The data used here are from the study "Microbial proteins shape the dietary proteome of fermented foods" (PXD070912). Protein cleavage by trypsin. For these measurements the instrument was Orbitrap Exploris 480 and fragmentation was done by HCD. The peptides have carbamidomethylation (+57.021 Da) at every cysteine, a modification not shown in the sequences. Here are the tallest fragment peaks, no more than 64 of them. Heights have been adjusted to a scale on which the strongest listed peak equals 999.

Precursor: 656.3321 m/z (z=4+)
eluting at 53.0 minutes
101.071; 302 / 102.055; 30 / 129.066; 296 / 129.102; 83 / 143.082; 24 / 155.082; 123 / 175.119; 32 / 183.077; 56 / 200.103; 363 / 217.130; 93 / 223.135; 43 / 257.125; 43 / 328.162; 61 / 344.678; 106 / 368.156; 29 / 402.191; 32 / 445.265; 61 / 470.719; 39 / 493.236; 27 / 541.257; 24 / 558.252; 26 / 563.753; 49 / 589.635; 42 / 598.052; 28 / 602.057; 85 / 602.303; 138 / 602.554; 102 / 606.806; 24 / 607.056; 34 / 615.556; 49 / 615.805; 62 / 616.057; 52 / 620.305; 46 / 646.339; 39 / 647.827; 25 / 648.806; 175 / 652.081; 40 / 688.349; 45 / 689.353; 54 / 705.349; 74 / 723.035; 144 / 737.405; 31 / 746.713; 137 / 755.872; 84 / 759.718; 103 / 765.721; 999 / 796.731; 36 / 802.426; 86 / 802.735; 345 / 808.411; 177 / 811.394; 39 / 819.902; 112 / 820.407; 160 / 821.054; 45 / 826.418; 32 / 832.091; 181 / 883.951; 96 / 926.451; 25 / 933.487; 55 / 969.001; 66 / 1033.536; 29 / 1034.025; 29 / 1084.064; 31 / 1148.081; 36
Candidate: GAAQGATEAVKQTLGLGEHDQDNRR
Estimated probability: 99%
Modified residues: none | Chemical formula: C106H176N38O40 | Precursor mass error: +3.3 ppm | Cleavages seen: 19 of 24 | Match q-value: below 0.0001 | Order not fixed by the main ion series: G1-A2, G15-L16, G17-E18, Q21-D22, N23-R24
Matched peaks:
* 175.119 = y1
* 445.265 = y3
* 223.135 = y3++
* 688.349 = y5
* 344.678 = y5++
* 402.191 = y6++
* 470.719 = y7++
* 563.753 = y9++
* 648.806 = y11++
* 705.349 = y12++
* 755.872 = y13++
* 819.902 = y14++
* 883.951 = y15++
* 589.635 = y15+++
* 933.487 = y16++
* 969.001 = y17++
* 646.339 = y17+++
* 1033.536 = y18++
* 689.353 = y18+++
* 723.035 = y19+++
* 746.713 = y20+++
* 1148.081 = y21++
* 765.721 = y21+++
* 808.411 = y22+++
* 832.091 = y23+++
* 129.066 = b2
* 200.103 = b3
* 328.162 = b4
* 811.394 = y14-NH3++
* 368.156 = b5-NH3
* 101.071 = a2
* 652.081 = p-NH3++++
* 143.082 = internal-AA
* 257.125 = internal-AQG
* 102.055 = imm E
* 820.407 = y14++ isotope